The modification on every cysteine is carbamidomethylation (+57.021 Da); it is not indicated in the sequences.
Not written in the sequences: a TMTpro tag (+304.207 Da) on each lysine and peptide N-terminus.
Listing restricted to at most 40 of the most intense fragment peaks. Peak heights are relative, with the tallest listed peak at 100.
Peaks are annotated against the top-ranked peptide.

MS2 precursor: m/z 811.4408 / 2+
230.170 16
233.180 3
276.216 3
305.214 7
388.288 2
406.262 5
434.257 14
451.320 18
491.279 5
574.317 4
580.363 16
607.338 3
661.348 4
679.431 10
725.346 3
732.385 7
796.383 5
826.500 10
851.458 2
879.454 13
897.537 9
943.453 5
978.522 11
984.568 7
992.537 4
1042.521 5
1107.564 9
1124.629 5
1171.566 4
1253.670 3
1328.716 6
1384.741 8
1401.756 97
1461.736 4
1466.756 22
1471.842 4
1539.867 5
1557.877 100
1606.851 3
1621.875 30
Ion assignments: y1 = 451.320; y2 = 580.363; y3 = 679.431; y4 = 826.500; y5 = 897.537; y6 = 984.568; b1 = 434.257; b2 = 491.279; b4 = 725.346; b5 = 796.383; b6 = 943.453; b7 = 1042.521; b8 = 1171.566; y8-CH4SO = 1124.629; b3-CH4SO = 574.317; b4-CH4SO = 661.348; b5-CH4SO = 732.385; b6-CH4SO = 879.454; b7-CH4SO = 978.522; b8-CH4SO = 1107.564; a1 = 406.262; precursor = 1621.875; whole tag = 305.214
Sequence: EGM[+15.9949]SAFVEK (secure)
PTMs: oxidation on M3
Formula: C59[13C]14H118N12[15N]4O22S
Monoisotopic mass: 1620.8678 Da
Precursor error: -0.5 ppm
Explained intensity: 42%
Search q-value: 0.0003
Neutral mass: 1620.867 Da
Order not fixed by the main ion series: none

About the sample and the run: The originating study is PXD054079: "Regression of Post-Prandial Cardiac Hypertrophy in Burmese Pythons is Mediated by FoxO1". Biological source: Python bivittatus. Recorded for this sample: material: heart ventricle tissue; mixed: pooled feeding timepoints (TMT multiplex). The digest was prepared with trypsin. The peptides were measured on Q Exactive HF-X. Fragments with a clear isotope pattern were recalculated as singly charged ions.